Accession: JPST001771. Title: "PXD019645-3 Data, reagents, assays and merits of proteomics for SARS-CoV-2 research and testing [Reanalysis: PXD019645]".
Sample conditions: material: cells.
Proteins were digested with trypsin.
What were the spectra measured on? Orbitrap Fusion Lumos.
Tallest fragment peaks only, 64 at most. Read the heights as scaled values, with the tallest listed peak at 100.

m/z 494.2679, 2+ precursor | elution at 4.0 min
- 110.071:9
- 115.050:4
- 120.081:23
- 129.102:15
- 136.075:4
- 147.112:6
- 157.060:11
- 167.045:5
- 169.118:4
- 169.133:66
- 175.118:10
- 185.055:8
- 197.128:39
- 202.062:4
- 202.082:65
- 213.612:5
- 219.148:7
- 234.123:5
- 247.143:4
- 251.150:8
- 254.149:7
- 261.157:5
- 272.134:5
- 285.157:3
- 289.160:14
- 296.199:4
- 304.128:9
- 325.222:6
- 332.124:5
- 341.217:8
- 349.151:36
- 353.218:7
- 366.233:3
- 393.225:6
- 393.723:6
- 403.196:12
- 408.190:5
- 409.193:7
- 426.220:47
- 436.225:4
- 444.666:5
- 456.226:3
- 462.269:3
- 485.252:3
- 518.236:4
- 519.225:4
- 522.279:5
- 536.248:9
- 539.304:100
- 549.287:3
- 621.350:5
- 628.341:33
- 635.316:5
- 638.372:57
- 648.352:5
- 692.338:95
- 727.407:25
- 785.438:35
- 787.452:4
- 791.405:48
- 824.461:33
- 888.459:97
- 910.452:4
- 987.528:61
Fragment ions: 147.11 [y1 +K], 261.16 [y2 +N], 408.19 [y3 +M[+15.9949]], 536.25 [y4 +Q], 635.32 [y5 +V], 692.34 [y6 +G], 791.41 [y7 +V], 888.46 [y8 +P], 197.13 [b2 +VP], 296.20 [b3 +V], 353.22 [b4 +G], 129.10 [y1-H2O], 518.24 [y4-H2O], 519.23 [y4-NH3], 628.34 [y6-CH4SO], 727.41 [y7-CH4SO], 824.46 [y8-CH4SO], 436.23 [y8-NH3 2+], 169.13 [a2], 325.22 [a4], 462.27 [p-CH4SO 2+], 987.53 [p], 254.15 [PVG internal], 285.16 [GVQ internal]
Proposed peptide: VPVGVQM[+15.9949]NK
Assignment confidence: firm
Mods: oxidation on M7
Elemental formula: C42H74N12O13S
Calculated monoisotopic mass: 986.5219 Da
Precursor mass error: -0.7 ppm
Backbone bonds with an ion: 8 of 8
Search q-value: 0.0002
Measured neutral mass: 986.521 Da